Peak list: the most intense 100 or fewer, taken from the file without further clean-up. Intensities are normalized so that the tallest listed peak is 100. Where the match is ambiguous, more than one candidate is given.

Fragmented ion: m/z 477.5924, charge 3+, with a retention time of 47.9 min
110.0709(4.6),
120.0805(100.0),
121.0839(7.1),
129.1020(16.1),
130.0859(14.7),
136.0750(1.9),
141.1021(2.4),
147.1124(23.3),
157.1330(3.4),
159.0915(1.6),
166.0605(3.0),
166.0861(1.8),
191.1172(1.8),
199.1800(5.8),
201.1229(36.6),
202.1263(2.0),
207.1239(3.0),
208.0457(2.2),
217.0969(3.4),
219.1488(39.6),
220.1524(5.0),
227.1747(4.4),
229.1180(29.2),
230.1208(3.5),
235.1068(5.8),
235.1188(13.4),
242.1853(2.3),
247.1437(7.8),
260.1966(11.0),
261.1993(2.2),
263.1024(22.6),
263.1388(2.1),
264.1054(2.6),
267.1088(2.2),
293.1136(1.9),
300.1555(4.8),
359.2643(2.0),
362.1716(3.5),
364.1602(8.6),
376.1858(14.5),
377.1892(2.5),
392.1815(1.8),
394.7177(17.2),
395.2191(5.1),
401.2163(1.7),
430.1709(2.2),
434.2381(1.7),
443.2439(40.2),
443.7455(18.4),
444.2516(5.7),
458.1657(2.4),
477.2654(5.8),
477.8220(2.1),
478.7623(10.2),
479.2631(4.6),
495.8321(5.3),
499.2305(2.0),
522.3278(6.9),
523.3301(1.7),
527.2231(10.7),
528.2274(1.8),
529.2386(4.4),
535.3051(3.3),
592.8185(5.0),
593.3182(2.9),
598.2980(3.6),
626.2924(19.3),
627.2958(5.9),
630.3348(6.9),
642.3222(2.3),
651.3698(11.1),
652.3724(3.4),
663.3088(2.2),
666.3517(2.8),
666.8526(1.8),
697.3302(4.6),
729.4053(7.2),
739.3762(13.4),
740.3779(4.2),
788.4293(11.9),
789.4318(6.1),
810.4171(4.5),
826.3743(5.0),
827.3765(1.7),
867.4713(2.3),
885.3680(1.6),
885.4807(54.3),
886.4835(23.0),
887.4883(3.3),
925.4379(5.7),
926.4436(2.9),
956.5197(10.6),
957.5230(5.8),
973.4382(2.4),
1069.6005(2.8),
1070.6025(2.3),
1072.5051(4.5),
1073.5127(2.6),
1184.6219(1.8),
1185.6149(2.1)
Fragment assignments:
- 110.0709: immonium H
- 120.0805: immonium F
- 121.0839: immonium F 13C
- 129.1020: y1-H2O
- 130.0859: y1-NH3
- 136.0750: immonium Y
- 147.1124: y1
- 201.1229: internal DL-CO
- 202.1263: internal DL-CO 13C
- 207.1239: internal PH-CO
- 219.1488: a2
- 220.1524: a2 13C
- 229.1180: internal DL
- 230.1208: internal DL 13C
- 235.1068: internal FD-CO
- 235.1188: internal PH
- 242.1853: y2-H2O
- 247.1437: b2
- 260.1966: y2
- 261.1993: y2 13C
- 263.1024: internal FD
- 263.1388: internal YV
- 264.1054: internal FD 13C
- 267.1088: internal HE
- 293.1136: internal EY
- 300.1555: internal DLA
- 359.2643: y3
- 362.1716: b3
- 364.1602: internal PHE
- 376.1858: internal FDL
- 377.1892: internal FDL 13C
- 392.1815: internal EYV
- 394.7177: y6++
- 395.2191: y6++ 13C
- 430.1709: internal HEY
- 434.2381: y7-H2O++
- 443.2439: y7++
- 443.7455: y7++ 13C
- 444.2516: y7++ 13C2
- 522.3278: y4
- 523.3301: y4 13C
- 527.2231: internal PHEY
- 528.2274: internal PHEY 13C
- 529.2386: internal HEYV
- 535.3051: y9++
- 592.8185: y10++
- 593.3182: y10++ 13C
- 626.2924: internal PHEYV
- 627.2958: internal PHEYV 13C
- 651.3698: y5
- 652.3724: y5 13C
- 666.3517: y11++
- 666.8526: y11++ 13C
- 739.3762: internal PHEYVL
- 740.3779: internal PHEYVL 13C
- 788.4293: y6
- 789.4318: y6 13C
- 867.4713: y7-H2O
- 885.4807: y7
- 886.4835: y7 13C
- 887.4883: y7 13C2
- 956.5197: y8
- 957.5230: y8 13C
- 1069.6005: y9
- 1070.6025: y9 13C
- 1072.5051: b9
- 1073.5127: b9 13C
- 1184.6219: y10
- 1185.6149: y10 13C
Best hit: VFDLAPHEYVLK - 99%
Formula: C69H103N15O18
Share of listed intensity explained: 86%
Cleavages seen: 11 of 11
Order not fixed by the main ion series: none

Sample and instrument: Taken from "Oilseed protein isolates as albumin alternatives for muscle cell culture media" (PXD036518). The study tests bulk oilseed protein isolates from rapeseed, cottonseed and soybean as cheap replacements for recombinant albumin in serum-free media for bovine muscle stem cells. The isolates were characterized by shotgun proteomics to relate their protein composition to their function in culture. Recorded for this sample: organism: Brassica napus; material: rapeseed protein isolate; extract: alkaline extraction, acid precipitation, soluble at pH 7.2, ultrafiltration 3 kDa. Enzyme used for proteolysis: trypsin. The spectra come from Orbitrap Exploris 480, and fragmentation was by HCD.